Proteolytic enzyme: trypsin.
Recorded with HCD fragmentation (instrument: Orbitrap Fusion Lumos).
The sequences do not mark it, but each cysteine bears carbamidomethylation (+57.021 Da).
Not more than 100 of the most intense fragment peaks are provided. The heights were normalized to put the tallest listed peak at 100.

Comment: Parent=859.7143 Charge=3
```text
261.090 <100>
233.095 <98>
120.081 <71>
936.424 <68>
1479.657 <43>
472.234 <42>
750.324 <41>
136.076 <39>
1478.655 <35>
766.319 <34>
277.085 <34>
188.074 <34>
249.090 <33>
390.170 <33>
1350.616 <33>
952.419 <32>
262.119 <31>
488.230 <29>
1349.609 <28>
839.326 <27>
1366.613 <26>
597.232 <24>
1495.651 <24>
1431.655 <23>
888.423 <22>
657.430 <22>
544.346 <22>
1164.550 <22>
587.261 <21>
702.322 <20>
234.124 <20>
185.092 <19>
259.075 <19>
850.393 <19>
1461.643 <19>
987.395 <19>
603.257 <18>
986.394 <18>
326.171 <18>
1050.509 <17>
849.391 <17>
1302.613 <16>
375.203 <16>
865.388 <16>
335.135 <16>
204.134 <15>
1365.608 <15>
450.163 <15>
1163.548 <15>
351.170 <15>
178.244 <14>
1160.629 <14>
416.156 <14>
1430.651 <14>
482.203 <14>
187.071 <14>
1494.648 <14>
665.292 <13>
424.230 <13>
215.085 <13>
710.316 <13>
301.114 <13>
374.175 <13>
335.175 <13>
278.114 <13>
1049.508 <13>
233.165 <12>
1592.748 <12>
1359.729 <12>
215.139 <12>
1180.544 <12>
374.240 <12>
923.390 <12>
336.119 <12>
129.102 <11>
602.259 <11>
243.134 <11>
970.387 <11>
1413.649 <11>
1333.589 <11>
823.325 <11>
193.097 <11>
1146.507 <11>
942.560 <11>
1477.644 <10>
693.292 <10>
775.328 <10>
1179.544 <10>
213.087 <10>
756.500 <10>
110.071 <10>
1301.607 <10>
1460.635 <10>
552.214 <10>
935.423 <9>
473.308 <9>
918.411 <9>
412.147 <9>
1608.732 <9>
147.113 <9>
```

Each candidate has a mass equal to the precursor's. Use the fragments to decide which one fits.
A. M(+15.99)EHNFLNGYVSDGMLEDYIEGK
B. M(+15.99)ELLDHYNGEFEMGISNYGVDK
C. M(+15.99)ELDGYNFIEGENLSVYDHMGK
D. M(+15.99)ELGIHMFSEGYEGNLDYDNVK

C: M(+15.99)ELDGYNFIEGENLSVYDHMGK. Match counts for b and y ions: 3 for A, 5 for B, 16 for C and 5 for D.

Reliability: high, 99%
Identified fragments: H immonium 110.071, F immonium 120.081, y1-H2O 129.102, Y immonium 136.076, y1 147.113, y2 204.134, b2-CH4SO 213.087, a2 249.090, b2-H2O 259.075, b2 277.085, internal GEN 301.114, b3-CH4SO 326.171, internal GYN 335.135, y3 335.175, internal DGY 336.119, internal NFI 375.203, b3 390.170, internal YDH 416.156, internal DGYN 450.163, y4 472.234, internal GYNF 482.203, y5 587.261, y6 750.324, b7-CH4SO 775.328, b7 839.326, y7 849.391, y8-H2O 918.411, y8 936.424, b8 986.394, b8 M+1 987.395, y9 1049.508, y10 1163.548, y10 M+1 1164.550, y12 1349.609, y12 M+1 1350.616, y13-H2O 1460.635, y13-NH3 1461.643, y13 1478.655, y13 M+1 1479.657